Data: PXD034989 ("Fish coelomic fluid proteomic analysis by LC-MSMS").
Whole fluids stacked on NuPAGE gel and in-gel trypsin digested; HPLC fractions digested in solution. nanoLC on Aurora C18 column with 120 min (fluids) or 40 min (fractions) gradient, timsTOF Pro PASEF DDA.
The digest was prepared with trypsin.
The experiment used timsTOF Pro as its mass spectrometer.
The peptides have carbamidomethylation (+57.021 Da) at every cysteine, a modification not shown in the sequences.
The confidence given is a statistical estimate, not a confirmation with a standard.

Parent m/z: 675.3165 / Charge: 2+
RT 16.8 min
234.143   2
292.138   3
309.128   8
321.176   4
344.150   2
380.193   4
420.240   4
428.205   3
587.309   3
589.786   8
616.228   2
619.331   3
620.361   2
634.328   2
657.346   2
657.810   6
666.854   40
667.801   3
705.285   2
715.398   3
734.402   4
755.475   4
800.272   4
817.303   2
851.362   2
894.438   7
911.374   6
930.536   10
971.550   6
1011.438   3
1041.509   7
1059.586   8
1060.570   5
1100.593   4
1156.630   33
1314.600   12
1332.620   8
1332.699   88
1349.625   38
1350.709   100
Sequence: GNHFCGGSLVSSK
Estimated probability: 90%
Alternative assignments: none in contention
Formula: C56H88N18O19S
Theoretical neutral mass: 1348.6194 Da
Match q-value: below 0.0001
Order not shown by the fragments: G1-N2, S12-K13
Peak labels:
234.143,y2
309.128,b3
321.176,y3
420.240,y4
589.786,y11 2+
616.228,b5
620.361,y6
734.402,y8
800.272,b8-NH3
817.303,b8
894.438,y9
1011.438,b10-H2O
1041.509,y10
1349.625,prec
Likely interfering peptide: LHESELEPIRK, charge 2, m/z 675.87; its peaks: b3 380.193, y6 755.475, y8 971.550, y9 1100.593